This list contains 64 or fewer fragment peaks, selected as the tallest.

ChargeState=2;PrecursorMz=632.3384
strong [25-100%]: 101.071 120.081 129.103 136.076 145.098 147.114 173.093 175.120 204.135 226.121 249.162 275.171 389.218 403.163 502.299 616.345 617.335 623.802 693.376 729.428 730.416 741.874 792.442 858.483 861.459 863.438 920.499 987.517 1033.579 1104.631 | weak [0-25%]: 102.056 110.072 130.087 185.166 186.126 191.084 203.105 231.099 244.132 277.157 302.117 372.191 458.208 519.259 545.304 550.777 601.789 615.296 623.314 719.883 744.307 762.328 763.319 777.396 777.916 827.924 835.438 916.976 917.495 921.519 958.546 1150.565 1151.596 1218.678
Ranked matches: {"IYEEIAEQLR": "99%"}
Modified residues: none | Molecular formula: C56H90N14O19 | Monoisotopic mass: 1262.6507 Da | Precursor mass error: +9.2 ppm | Intensity explained: 21% | Cleavages seen: 5 of 9 | Protein: GntR bacterial regulatory protein HTH signature (DEACI_2580, A0A8S0WGP5) | Taxon: Acididesulfobacillus acetoxydans | Neutral mass: 1262.662 Da
Fragment matches:
ion	m/z
y1	175.120
y4	545.304
y5	616.345
y6	729.428
y8	987.517
b2	277.157
a2	249.162
Imm-Q	101.071
Imm-E	102.056
Imm-Y	136.076
Probable co-eluting peptide: TAATDGYNAIQVGFGEKR, charge 3, m/z 633.32; its peaks: b2 173.093, b3 244.132, y6 693.376, y7 792.442, y8 920.499, y9 1033.579

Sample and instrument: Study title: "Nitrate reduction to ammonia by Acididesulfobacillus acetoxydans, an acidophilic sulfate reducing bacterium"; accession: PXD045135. Species of origin: Acididesulfobacillus acetoxydans. Recorded for this sample: strain: DSM 29876; material: cells; medium: anoxic basal medium with glycerol and yeast extract; time: mid-exponential phase; treatment: sulfate as electron acceptor (20 mM sulfate). The digesting enzyme was trypsin. Acquired on Orbitrap Exploris 480 with HCD.